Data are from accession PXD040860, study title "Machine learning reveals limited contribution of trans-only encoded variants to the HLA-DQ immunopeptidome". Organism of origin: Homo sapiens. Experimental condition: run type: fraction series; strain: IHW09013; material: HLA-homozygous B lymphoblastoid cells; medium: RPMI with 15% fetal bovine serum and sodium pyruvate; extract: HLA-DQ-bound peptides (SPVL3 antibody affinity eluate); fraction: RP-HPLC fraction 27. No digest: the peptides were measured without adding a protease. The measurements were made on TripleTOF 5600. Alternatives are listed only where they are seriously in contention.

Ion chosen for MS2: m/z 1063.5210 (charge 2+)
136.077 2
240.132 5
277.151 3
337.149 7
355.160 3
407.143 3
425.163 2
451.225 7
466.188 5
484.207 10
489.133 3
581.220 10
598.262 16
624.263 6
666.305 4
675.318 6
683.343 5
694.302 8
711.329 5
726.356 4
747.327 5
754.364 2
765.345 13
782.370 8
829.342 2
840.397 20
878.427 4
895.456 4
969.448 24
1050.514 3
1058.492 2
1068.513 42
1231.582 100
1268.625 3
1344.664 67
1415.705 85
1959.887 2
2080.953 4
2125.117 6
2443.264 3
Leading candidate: (-17.03)-QKDENLALYVENQFREF
Conf.: 99%
Chemical formula: C96H140N24O31
Monoisotopic mass: 2125.0116 Da
Precursor mass error: +7.4 ppm
Cleavages seen: 12 of 16
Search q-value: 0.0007
Order not shown by the fragments: Q1-K2, Q13-F14, R15-F17
Labelled peaks:
136.077  immonium Y
240.132  b(2)
277.151  int. LY
337.149  b(3)-H2O
355.160  b(3)
451.225  y(3)
466.188  b(4)-H2O
484.207  b(4)
581.220  b(5)-NH3
598.262  b(5)
683.343  a(6)
694.302  b(6)-NH3
711.329  b(6)
726.356  y(5)
754.364  a(7)
765.345  b(7)-NH3
782.370  b(7)
840.397  y(6)
878.427  b(8)-NH3
895.456  b(8)
969.448  y(7)
1050.514  y(8)-H2O
1058.492  b(9)
1068.513  y(8)
1231.582  y(9)
1268.625  b(11)-H2O
1344.664  y(10)
1415.705  y(11)